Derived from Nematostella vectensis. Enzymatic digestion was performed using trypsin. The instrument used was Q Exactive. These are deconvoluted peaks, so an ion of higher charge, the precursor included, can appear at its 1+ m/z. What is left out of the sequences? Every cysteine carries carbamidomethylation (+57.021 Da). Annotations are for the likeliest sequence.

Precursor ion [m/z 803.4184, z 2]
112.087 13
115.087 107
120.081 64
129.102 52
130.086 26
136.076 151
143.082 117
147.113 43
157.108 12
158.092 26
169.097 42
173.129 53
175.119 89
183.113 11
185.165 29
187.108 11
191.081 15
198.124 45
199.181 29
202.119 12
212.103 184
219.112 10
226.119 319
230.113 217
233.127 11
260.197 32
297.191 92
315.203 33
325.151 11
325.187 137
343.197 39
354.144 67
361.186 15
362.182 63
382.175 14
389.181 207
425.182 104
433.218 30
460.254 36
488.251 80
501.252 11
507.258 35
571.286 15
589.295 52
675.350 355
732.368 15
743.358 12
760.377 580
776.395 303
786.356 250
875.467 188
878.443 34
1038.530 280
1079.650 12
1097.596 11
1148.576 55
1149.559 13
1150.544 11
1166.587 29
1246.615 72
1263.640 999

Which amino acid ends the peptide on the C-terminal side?
Residue: lysine (K).

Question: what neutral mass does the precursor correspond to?
1604.822 Da, from (m/z − 1.00728) × 2.

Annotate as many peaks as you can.
a1	115.087
y1-18	129.102
y1-17	130.086
imm. Y	136.076
b1	143.082
y1	147.113
internal PA	169.097
internal PQ-28	198.124
a2	202.119
b2-18	212.103
internal PQ	226.119
b2	230.113
y2	260.197
a3	315.203
b3-18	325.187
b3	343.197
internal PQY	389.181
internal PQYV	488.251
y4	507.258
internal PQYVT	589.295
y6	675.350
y7	776.395
y8	875.467
y9	1038.530
y10-18	1148.576
y10-17	1149.559
y10	1166.587
y11-17	1246.615
y11	1263.640

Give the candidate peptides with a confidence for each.
(+43.01)-VSLPQYVTPACSIK
Match confidence: probable